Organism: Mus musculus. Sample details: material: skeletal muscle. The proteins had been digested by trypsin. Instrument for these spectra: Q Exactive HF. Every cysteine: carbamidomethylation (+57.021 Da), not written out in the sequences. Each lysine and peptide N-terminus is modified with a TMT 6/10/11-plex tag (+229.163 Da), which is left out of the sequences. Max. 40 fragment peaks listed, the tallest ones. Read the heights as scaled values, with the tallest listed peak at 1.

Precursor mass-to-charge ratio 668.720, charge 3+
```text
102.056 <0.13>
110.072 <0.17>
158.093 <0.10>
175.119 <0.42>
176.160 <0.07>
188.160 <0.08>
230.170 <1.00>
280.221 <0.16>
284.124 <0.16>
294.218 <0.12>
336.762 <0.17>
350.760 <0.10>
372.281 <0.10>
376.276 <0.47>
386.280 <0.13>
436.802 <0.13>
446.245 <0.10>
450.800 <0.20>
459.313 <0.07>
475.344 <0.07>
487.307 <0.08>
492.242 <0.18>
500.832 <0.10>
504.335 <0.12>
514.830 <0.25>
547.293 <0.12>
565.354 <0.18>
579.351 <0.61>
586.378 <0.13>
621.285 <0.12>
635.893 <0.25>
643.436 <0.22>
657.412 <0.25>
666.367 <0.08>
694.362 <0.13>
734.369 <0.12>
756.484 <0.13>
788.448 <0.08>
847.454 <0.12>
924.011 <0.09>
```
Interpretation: KLAEQELIETSER (0.99)
Molecular formula: C81[13C]8H152N20[15N]2O29 | Share of listed intensity explained: 53% | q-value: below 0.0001 | Order not fixed by the main ion series: T10-E12
Fragment assignments: {"175.12": "y1", "492.24": "y4", "621.29": "y5", "734.37": "y6", "847.45": "y7", "294.22": "b1++", "350.76": "b2++", "386.28": "b3++", "450.80": "b4++", "514.83": "b5++", "579.35": "b6++", "635.89": "b7++", "158.09": "y1-NH3", "102.06": "E immonium", "230.17": "cleaved tag"}